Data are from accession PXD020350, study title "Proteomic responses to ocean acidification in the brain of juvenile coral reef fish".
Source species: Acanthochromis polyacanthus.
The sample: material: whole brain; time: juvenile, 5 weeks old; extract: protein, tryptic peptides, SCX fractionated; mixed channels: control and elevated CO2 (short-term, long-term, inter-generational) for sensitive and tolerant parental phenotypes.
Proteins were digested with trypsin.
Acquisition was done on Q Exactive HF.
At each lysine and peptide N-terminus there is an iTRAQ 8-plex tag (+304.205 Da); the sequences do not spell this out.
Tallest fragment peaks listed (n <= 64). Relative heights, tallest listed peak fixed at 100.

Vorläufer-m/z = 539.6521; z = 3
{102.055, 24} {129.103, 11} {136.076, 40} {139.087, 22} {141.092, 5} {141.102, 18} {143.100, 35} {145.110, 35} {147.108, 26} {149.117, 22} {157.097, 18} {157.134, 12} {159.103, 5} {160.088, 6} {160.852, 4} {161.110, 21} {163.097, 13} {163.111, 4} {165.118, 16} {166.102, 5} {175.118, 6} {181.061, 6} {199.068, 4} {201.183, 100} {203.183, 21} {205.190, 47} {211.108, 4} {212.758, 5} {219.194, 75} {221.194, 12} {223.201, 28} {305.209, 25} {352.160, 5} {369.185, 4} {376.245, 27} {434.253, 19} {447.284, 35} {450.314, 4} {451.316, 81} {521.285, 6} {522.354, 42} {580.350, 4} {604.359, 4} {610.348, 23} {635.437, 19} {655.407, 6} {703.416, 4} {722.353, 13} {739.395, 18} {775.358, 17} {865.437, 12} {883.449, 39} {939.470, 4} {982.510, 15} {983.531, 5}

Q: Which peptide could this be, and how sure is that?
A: AAYESGVLAK, 99%

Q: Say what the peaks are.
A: immonium E at 102.06, immonium Y at 136.08, intact tag at 305.21, b1 at 376.25, b2 at 447.28, y1 at 451.32, y2 at 522.35, b3 at 610.35, y3 at 635.44, b4 at 739.40, b6-18 at 865.44, b6 at 883.45, b7 at 982.51